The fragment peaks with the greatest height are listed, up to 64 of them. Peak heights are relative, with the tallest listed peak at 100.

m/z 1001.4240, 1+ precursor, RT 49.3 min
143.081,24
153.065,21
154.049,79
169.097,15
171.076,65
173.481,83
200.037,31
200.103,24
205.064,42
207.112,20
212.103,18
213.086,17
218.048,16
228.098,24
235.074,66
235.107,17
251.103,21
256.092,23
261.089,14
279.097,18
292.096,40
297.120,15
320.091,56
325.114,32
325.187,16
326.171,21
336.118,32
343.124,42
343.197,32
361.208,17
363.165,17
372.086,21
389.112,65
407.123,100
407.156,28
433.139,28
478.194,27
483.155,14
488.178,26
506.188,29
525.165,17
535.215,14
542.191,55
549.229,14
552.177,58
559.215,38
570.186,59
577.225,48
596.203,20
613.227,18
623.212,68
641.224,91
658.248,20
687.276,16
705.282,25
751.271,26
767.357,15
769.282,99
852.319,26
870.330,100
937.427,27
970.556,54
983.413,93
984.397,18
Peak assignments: {"171.076": "b2-CH4SO+", "200.103": "internal AQ", "205.064": "internal M[+15.9949]G", "207.112": "internal YA-CO", "228.098": "b3-CH4SO+", "235.074": "b2+", "235.107": "internal YA", "251.103": "internal DY-CO", "279.097": "internal DY", "292.096": "b3+", "320.091": "internal M[+15.9949]GD", "336.118": "internal GDY", "343.124": "b4-CH4SO+", "343.197": "y3-H2O+", "361.208": "y3+", "363.165": "internal YAQ", "389.112": "b4-H2O+", "407.123": "b4+", "407.156": "internal GDYA", "478.194": "internal DYAQ", "483.155": "internal M[+15.9949]GDY", "506.188": "b5-CH4SO+", "542.191": "a5+", "552.177": "b5-H2O+", "570.186": "b5+", "577.225": "b6-CH4SO+", "613.227": "a6+", "623.212": "b6-H2O+", "641.224": "b6+", "705.282": "b7-CH4SO+", "751.271": "b7-H2O+", "767.357": "y7+", "769.282": "b7+", "852.319": "b8-H2O+", "870.330": "b8+", "937.427": "precursor-CH4SO+", "983.413": "precursor-H2O+", "984.397": "precursor-NH3+"}
Peptide: SM[+15.9949]GDYAQTL (0.99)
Calculated monoisotopic mass: 1000.4172 Da
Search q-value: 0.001
Organism: Homo sapiens
Residues whose order the peaks leave open: S1-M2

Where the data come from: The sample derives from Homo sapiens. Recorded for this sample: run type: fraction series; strain: SK-N-MC expressing HLA-A*02:01; material: cells; health: Ewing sarcoma; treatment: interferon gamma; dose: 100 IU/mL; time: 24 h; extract: HLA class I peptides (bb7.2 immunoprecipitation); fraction: 6. The experiment did not involve protease digestion of the sample. The mass spectrometer used was Orbitrap Fusion, with HCD as the fragmentation method.